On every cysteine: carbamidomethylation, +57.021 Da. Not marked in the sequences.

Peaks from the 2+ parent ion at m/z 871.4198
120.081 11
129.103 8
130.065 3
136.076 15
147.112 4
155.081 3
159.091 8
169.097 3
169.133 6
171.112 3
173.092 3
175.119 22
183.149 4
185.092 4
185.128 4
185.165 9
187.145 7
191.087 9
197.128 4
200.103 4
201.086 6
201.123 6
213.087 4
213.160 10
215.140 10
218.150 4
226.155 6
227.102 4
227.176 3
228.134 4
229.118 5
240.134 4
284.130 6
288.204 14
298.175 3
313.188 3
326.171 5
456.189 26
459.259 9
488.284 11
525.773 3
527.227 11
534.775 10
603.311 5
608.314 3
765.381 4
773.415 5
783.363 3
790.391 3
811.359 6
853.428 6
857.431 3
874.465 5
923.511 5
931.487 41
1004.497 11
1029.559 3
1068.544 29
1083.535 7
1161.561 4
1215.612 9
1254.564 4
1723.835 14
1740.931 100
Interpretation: [-17.0265]-QTWGAFHGTGLDAELR, probability 0.99
Mods: cyclisation to pyroglutamate on the N-terminus; Formula: C78H112N22O24; Calculated monoisotopic mass: 1740.8220 Da; Precursor mass error: +1.8 ppm; Intensity explained: 46%; Bonds covered: 11 of 15; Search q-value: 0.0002; Protein: Isochorismatase family protein YecD (yecD1, A0ABY3Z0D0); Residues: 96-111; Protein's organism: Streptomyces rimosus; Precursor neutral mass: 1740.825 Da; Residues whose order the peaks leave open: Q1-T2, W3-G4, G10-L11, A13-E14
Interpreted peaks: [(175.119, "y1"), (288.204, "y2"), (488.284, "y4"), (603.311, "y5"), (773.415, "y7"), (874.465, "y8"), (931.487, "y9"), (1068.544, "y10"), (534.775, "y10 2+"), (1215.612, "y11"), (608.314, "y11 2+"), (765.381, "y14 2+"), (213.087, "b2"), (456.189, "b4"), (527.227, "b5"), (811.359, "b7"), (1254.564, "b12"), (857.431, "y8-NH3"), (525.773, "y10-H2O 2+"), (185.092, "a2"), (783.363, "a7"), (171.112, "int. GL"), (173.092, "int. AE-CO"), (201.086, "int. AE"), (201.123, "int. LD-CO"), (229.118, "int. LD"), (120.081, "imm. F"), (159.091, "imm. W")]

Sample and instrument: Taxon: Streptomyces rimosus subsp. rimosus. Sample details: material: cells. Enzyme used for proteolysis: trypsin. Instrument of acquisition: Q Exactive HF. Fragment peaks have been charge-reduced to 1+ wherever their charge could be determined.